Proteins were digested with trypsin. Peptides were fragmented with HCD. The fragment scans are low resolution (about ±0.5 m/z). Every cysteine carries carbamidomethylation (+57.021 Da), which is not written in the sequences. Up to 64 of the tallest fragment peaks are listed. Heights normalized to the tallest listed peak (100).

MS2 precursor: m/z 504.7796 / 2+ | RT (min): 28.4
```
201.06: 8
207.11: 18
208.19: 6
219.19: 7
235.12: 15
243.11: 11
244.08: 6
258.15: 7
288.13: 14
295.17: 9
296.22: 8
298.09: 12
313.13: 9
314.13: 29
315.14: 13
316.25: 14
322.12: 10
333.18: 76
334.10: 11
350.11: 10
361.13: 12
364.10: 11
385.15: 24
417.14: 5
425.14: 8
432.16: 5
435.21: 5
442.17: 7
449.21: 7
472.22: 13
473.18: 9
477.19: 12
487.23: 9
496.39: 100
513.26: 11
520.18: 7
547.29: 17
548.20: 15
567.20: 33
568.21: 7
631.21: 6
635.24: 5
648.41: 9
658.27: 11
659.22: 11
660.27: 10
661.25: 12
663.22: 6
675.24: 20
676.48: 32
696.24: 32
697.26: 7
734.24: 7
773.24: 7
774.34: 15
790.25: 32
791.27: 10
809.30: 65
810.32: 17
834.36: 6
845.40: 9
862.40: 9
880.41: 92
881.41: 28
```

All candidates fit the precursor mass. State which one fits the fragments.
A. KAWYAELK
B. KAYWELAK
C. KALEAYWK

Result: C, KALEAYWK. Count of matched b and y ions: 4 for A, 5 for B and 12 for C.

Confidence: 99%
Peak labels:
880.41  y7
333.18  y2
809.30  y6
567.20  y4
676.48  b6
696.24  y5
881.41  y7 13C
810.32  y6 13C
513.26  b5
658.27  b6-H2O
845.40  b7-NH3
295.17  b3-H2O
862.40  b7
313.13  b3
425.14  b4-NH3
697.26  y5 13C
442.17  b4
568.21  y4 13C
834.36  a7